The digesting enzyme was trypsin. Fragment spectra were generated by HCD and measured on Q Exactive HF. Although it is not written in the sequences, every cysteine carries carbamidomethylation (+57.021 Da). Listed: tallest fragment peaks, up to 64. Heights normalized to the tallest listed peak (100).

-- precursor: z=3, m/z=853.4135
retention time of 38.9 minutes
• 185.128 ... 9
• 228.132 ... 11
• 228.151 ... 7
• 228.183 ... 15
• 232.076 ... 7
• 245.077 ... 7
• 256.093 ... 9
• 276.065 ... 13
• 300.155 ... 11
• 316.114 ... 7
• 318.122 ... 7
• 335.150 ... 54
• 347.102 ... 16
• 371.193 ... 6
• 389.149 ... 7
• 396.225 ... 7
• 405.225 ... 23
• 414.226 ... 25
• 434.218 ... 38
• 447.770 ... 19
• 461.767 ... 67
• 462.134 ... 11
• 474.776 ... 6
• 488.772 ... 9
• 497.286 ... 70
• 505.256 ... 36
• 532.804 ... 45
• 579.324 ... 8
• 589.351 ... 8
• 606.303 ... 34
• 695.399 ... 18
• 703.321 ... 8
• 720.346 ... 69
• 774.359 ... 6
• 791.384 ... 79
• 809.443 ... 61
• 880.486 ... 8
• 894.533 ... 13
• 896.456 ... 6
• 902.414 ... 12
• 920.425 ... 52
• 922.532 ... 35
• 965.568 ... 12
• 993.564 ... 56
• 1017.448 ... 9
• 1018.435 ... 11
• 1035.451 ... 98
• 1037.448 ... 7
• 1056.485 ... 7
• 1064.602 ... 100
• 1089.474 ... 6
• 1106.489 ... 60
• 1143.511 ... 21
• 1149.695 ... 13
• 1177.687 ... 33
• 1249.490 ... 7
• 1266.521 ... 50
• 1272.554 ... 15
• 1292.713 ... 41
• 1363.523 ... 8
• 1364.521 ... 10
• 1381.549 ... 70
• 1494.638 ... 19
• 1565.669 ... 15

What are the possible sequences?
{"AWRPALNLAALDCADEANTAVCR": "firm"}

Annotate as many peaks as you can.
1064.602	b10
1035.451	y9
791.384	y7
497.286	b9++
1381.549	y12
720.346	y6
461.767	b8++
809.443	b7
1106.489	y10
993.564	b9
335.150	y2
920.425	y8
1266.521	y11
532.804	b10++
1292.713	b12
434.218	y3
505.256	y4
922.532	b8
606.303	y5
1177.687	b11
414.226	b3
405.225	b7++
1494.638	y13
695.399	b6
347.102	DCA internal
1565.669	y14
276.065	DC internal
1149.695	a11
894.533	a8
902.414	y8-H2O
965.568	a9
1018.435	y9-NH3
300.155	ALD internal
1364.521	y12-NH3
1017.448	y9-H2O
185.128	AL internal
488.772	b9-NH3++
703.321	y6-NH3
589.351	b11++
232.076	CA internal
396.225	PALN internal
318.122	y2-NH3
245.077	DE internal
389.149	LDC internal
1249.490	y11-NH3
316.114	ADE internal
371.193	AALD internal
774.359	y7-NH3